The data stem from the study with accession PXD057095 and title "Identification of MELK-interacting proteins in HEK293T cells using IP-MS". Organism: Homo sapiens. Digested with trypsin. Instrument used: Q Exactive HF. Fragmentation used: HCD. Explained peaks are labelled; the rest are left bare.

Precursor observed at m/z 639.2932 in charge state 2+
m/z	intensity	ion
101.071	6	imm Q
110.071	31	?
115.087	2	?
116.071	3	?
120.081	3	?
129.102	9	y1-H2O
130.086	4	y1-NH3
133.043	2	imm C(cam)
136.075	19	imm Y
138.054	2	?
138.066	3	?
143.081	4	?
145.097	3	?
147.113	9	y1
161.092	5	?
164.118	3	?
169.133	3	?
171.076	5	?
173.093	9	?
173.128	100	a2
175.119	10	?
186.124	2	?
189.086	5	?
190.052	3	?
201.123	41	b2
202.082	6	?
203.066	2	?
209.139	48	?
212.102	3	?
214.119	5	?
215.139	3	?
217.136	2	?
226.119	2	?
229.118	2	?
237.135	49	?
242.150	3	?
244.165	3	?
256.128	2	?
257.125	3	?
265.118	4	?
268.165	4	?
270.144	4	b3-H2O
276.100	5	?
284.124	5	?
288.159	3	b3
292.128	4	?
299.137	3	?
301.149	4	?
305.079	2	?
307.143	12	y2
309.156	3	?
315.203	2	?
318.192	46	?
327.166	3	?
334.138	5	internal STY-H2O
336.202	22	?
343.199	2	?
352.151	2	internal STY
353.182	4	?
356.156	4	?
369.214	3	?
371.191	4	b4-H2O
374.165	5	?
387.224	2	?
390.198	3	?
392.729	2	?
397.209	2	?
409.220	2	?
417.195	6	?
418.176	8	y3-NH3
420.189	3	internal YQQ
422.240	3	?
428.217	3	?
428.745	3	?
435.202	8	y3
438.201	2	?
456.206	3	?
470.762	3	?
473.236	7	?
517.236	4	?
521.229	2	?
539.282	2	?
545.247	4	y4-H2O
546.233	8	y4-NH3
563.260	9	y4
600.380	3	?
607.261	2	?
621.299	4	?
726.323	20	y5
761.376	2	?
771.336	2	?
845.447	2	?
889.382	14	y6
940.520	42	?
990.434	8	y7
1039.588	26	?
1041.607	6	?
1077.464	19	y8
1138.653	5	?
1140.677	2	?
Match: SLSTYYQQC(cam)K
Estimated probability: 99%
Alternatives: none found
Precursor mass error: -3.1 ppm
Matched intensity: 39%
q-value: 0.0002
Source protein: Mitogen-activated protein kinase kinase kinase 7 (MAP3K7, O43318)
Protein's organism: Homo sapiens